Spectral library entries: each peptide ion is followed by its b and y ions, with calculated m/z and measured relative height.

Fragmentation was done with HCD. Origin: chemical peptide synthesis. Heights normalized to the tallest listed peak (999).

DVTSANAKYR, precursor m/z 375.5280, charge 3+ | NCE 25
175.1190 30 y1
215.1026 100 b2
326.1823 50 y5²⁺
338.1823 50 y2
361.7008 160 y6²⁺
405.2169 290 y7²⁺
455.7407 999 y8²⁺
466.2773 50 y3
537.3143 80 y4
651.3573 130 y5
722.3944 140 y6
809.4265 40 y7

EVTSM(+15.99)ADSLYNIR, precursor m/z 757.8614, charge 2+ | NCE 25
175.1190 200 y1
229.1183 230 b2
288.2030 140 y2
330.1660 120 b3
402.2459 350 y3
417.1980 50 b4
549.7661 270 y9²⁺
564.2334 70 b5
565.3093 490 y4
593.2820 230 y10²⁺
635.2705 50 b6
643.8059 719 y11²⁺
678.3933 210 y5
693.3401 30 y12²⁺
750.2974 50 b7
765.4254 450 y6
837.3295 20 b8
880.4523 689 y7
950.4135 30 b9
951.4894 999 y8
1098.5248 350 y9
1113.4769 20 b10
1185.5569 390 y10
1227.5198 20 b11
1286.6045 340 y11
1340.6039 30 b12

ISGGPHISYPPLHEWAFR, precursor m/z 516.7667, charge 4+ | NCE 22
201.1234 70 b2
423.2063 10 y6²⁺
549.2780 10 b6
576.8011 40 y9²⁺
579.3038 10 y4
602.9740 10 y15³⁺
621.9811 420 y16³⁺
650.9918 999 y17³⁺
658.3328 10 y10²⁺
701.8488 30 y11²⁺
708.3464 20 y5
758.3908 10 y12²⁺

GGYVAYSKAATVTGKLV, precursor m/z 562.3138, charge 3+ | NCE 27
115.0502 10 b2
118.0863 30 y1
231.1703 100 y2
259.1708 30 y5²⁺
278.1135 699 b3
308.7050 30 y6²⁺
359.2653 30 y3
377.1819 210 b4
416.2867 150 y4
448.2191 120 b5
449.2269 40 b9²⁺
484.7455 10 b10²⁺
494.3135 60 y10²⁺
517.3344 380 y5
535.2693 30 b11²⁺
537.8295 150 y11²⁺
611.2824 30 b6
616.4028 120 y6
619.3611 430 y12²⁺
635.3273 10 b13²⁺
654.8797 999 y13²⁺
698.3144 10 b7
704.4139 340 y14²⁺
717.4505 100 y7
784.4276 20 b16²⁺
785.9456 30 y15²⁺
788.4876 40 y8
859.5247 50 y9
897.4465 50 b9
968.4836 50 b10
1069.5312 40 b11
1074.6517 20 y11

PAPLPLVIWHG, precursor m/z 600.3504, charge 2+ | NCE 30
169.0972 689 b2
213.0982 210 y2
266.1499 190 b3
379.2340 180 b4
399.1775 210 y3
411.2371 859 y7²⁺
467.7791 60 y8²⁺
512.2616 150 y4
516.3055 190 y9²⁺
551.8240 70 y10²⁺
589.3708 10 b6
611.3300 140 y5
688.4392 30 b7
724.4141 50 y6
801.5233 20 b8
821.4669 999 y7
934.5509 60 y8
1031.6036 260 y9
1102.6407 30 y10

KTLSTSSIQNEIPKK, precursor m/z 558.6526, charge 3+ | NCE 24
147.1128 140 y1
230.1499 80 b2
243.1759 30 y4²⁺
275.2078 50 y2
343.2340 70 b3
353.1925 40 b7²⁺
364.7187 150 y6²⁺
372.2605 929 y3
409.7346 30 b8²⁺
428.7480 340 y7²⁺
430.2660 30 b4
473.7638 130 b9²⁺
485.2900 60 y8²⁺
485.3446 240 y4
528.8060 80 y9²⁺
530.7853 120 b10²⁺
572.3220 70 y10²⁺
595.3066 360 b11²⁺
614.3872 210 y5
618.3457 80 b6
622.8459 60 y11²⁺
651.8486 70 b12²⁺
666.3619 240 y12²⁺
705.3777 629 b7
722.9039 430 y13²⁺
728.4301 699 y6
764.4225 130 b14²⁺
773.4278 999 y14²⁺
818.4618 340 b8
856.4887 420 y7
946.5204 100 b9
969.5728 40 y8
1056.6047 30 y9
1189.6060 70 b11
1302.6899 40 b12

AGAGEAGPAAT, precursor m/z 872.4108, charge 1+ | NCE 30
257.1244 170 b4
359.1925 999 y4
386.1670 330 b5
416.2140 659 y5
457.2041 280 b6
487.2511 220 y6
514.2256 200 b7
682.3155 559 b9
753.3526 599 b10

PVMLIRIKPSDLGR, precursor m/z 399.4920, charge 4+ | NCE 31
175.1190 360 y1
197.1284 220 b2
232.1404 270 y2
322.6718 350 y6²⁺
328.1689 50 b3
345.2245 949 y3
350.2282 30 b9³⁺
355.7227 60 b6²⁺
385.5717 30 y10³⁺
412.2648 40 b7²⁺
417.5812 70 b11³⁺
423.2664 90 y11³⁺
441.2530 40 b4
460.2514 280 y4
466.9465 609 y12³⁺
476.3123 80 b8²⁺
499.9693 320 y13³⁺
521.3118 70 y9²⁺
547.2834 290 y5
568.3546 30 b10²⁺
577.8538 360 y10²⁺
634.3959 999 y11²⁺
644.3362 440 y6
699.9161 629 y12²⁺
710.4382 30 b6
772.4312 20 y7

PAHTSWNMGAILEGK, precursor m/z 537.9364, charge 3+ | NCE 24
147.1128 10 y1
204.1343 110 y2
247.6215 10 b5²⁺
280.1761 80 y5²⁺
306.1561 20 b3
315.6947 20 y6²⁺
333.1768 90 y3
340.6612 60 b6²⁺
344.2054 20 y7²⁺
397.6826 480 b7²⁺
407.2037 30 b4
409.7257 70 y8²⁺
446.2609 360 y4
463.2029 110 b8²⁺
466.7471 20 y9²⁺
491.7136 120 b9²⁺
494.2358 60 b5
527.2322 110 b10²⁺
559.3450 350 y5
559.7868 20 y10²⁺
583.7742 30 b11²⁺
630.3821 260 y6
680.3151 70 b6
687.4036 999 y7
794.3580 430 b7
818.4440 230 y8
925.3985 40 b8
932.4870 60 y9
982.4200 30 b9
1053.4570 80 b10